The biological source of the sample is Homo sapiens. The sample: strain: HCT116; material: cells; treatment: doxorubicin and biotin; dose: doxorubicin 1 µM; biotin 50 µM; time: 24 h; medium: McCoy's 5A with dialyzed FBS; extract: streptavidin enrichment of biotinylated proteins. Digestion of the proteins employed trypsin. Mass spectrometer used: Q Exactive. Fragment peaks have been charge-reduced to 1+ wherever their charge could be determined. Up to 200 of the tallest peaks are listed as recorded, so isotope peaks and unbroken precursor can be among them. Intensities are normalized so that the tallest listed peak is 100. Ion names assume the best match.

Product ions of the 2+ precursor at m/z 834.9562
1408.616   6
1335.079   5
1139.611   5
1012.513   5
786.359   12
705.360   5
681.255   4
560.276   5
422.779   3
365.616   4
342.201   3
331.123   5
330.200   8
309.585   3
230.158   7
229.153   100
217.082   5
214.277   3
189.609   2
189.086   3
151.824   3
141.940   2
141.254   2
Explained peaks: {"189.086": "a2", "217.082": "b2", "229.153": "y2", "230.158": "y2 iso1", "330.200": "y3", "331.123": "b3", "342.201": "internal DLL", "786.359": "b7"}
ID: SENVQDLLLLDVTPL (90%)
Formula: C74H125N17O26
Theoretical neutral mass: 1667.8982 Da
Share of listed intensity explained: 72%
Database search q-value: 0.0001
Precursor neutral mass: 1667.898 Da
Termini: one end was not made by the enzyme
Order not shown by the fragments: S1-E2, V4-L7, L8-V12, P14-L15